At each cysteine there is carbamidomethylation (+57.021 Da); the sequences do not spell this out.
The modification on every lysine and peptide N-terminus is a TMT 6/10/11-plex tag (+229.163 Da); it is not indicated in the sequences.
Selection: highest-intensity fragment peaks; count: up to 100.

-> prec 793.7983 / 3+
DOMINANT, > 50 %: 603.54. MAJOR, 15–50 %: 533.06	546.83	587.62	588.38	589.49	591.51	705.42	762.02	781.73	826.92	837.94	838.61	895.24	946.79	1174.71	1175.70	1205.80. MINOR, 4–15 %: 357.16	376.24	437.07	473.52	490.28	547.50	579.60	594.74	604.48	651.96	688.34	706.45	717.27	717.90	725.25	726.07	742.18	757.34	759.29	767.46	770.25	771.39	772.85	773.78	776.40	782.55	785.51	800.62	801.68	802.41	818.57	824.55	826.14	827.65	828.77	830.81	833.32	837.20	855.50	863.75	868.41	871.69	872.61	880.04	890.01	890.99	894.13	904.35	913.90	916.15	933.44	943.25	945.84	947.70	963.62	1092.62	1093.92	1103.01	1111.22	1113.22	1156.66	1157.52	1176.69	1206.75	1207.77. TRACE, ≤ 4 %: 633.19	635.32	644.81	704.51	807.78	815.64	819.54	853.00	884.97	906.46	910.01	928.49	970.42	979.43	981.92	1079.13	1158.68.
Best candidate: KPFNFLPMQINTNK
Match confidence: 99%
Modifications: only the fixed ones | Formula: C102[13C]12H182N23[15N]3O26S | Monoisotopic mass: 2378.3753 Da | Precursor mass error: -0.9 ppm | Explained intensity: 50% | Bond coverage: 10 of 13 | Source protein: Pericentriolar material 1 protein (PCM1, Q15154) | Position in protein: 139-152 | Taxon: Homo sapiens | Precursor neutral mass: 2378.373 Da | Stretches of unproven order: P2-N4, N13-K14
Peak annotations: 490.28 = y2; 591.51 = y3; 705.42 = y4; 818.57 = y5; 946.79 = y6; 1174.71 = y8; 587.62 = b1; 473.52 = b4++; 1092.62 = b5; 546.83 = b5++; 1205.80 = b6; 603.54 = b6++; 651.96 = b7++; 781.73 = b9++; 837.94 = b10++; 895.24 = b11++; 717.90 = y10++ or b8++; 945.84 = b12++ or b4; 706.45 = y4 iso1; 819.54 = y5 iso1; 947.70 = y6 iso1; 1175.70 = y8 iso1; 1206.75 = b6 iso1

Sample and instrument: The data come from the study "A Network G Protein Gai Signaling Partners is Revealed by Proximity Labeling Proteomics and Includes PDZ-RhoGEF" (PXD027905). Organism(s): Homo sapiens. Digestion enzyme: trypsin. Mass spectrometer: Orbitrap Fusion. Fragmentation method: CID. MS2 resolution: low (0.5 m/z tolerance).